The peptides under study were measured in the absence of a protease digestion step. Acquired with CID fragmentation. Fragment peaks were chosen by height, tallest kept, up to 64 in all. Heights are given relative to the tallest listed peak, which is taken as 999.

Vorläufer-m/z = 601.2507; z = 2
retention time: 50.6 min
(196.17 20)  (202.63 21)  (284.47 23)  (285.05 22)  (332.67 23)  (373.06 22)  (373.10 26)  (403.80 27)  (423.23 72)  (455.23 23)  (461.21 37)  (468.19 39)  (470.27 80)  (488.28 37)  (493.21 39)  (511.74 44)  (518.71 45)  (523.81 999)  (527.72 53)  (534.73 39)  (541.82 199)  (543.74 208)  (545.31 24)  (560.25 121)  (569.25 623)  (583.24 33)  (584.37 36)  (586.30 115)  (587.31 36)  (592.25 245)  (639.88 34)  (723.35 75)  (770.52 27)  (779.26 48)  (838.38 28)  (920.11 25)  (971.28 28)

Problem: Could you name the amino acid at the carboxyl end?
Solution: Phenylalanine (F).

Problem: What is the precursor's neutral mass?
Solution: It comes to 1200.487 Da, via (m/z − 1.00728) × 2.

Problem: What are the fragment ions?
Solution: [(423.23, "y3 +RTF"), (586.30, "y4 +Y"), (723.35, "y5 +H"), (838.38, "y6 +D"), (493.21, "y7^2 +M(ox)"), (543.74, "y8^2 +T"), (779.26, "b6"), (468.19, "b7^2 +R"), (518.71, "b8^2 +T"), (461.21, "y7-CH4SO^2"), (511.74, "y8-CH4SO^2"), (534.73, "y8-H2O^2"), (569.25, "parent-CH4SO^2"), (592.25, "parent-H2O^2")]

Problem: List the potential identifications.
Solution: DTM(ox)DHYRTF (99%)

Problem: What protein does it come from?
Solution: Acidic fibroblast growth factor intracellular-binding protein (FIBP, O43427), residues 55 to 63.